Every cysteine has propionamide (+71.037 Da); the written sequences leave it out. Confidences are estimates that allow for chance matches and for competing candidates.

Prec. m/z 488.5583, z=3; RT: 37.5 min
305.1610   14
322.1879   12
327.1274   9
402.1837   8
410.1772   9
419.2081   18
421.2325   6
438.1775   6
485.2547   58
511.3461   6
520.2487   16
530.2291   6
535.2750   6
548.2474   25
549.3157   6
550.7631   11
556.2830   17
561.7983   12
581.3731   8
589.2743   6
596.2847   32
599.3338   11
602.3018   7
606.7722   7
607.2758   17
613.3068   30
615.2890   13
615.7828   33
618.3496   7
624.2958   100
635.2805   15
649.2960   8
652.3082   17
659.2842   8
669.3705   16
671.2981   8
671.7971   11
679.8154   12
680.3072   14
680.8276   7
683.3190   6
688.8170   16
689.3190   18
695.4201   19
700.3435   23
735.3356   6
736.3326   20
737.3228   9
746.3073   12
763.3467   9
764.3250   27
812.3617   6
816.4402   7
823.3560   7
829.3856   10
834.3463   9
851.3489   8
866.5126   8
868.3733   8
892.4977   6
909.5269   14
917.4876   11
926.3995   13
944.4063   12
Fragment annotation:
322.1879: y2+ +FR
485.2547: y3+ +Y
613.3068: y4+ +Q
700.3435: y5+ +S
829.3856: y6+ +E
944.4063: y7+ +D
550.7631: y8++ +R
624.2958: y9++ +F
688.8170: y10++ +E
520.2487: b4+
635.2805: b5+ +D
764.3250: b6+ +E
851.3489: b7+ +S
305.1610: y2-NH3+
596.2847: y4-NH3+
683.3190: y5-NH3+
812.3617: y6-NH3+
926.3995: y7-H2O+
615.2890: y9-H2O++
615.7828: y9-NH3++
679.8154: y10-H2O++
680.3072: y10-NH3++
746.3073: b6-H2O+
736.3326: a6+
823.3560: a7+
419.2081: internal FRD
548.2474: internal EFRD
689.3190: y10++ 13C
Shortlist:
1. SEFRDESQYFR, probability 0.99
Error: +3.7 ppm | Explained intensity: 63% | Bond coverage: 9 of 10 | Source protein: Phosphatidylinositol 3,4,5-trisphosphate-dependent Rac exchanger 1 protein (PREX1, Q8TCU6) | Location: 584-594 | Precursor neutral mass: 1462.653 Da | Order not shown by the fragments: F10-R11
Likely interfering peptide: TSLENTFIHNTGK, 3+, precursor 487.92. Ions: y5+ 556.2830, y6+ 669.3705, y7+ 816.4402, y8+ 917.4876

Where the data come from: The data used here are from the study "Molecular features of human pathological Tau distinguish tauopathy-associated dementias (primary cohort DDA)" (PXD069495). Derived from Homo sapiens. Recorded for this sample: material: cerebral cortex; clinical group: Alzheimer disease; extract: sarkosyl-insoluble fraction. The digest was prepared with trypsin. The mass spectrometer used for acquisition was timsTOF Pro.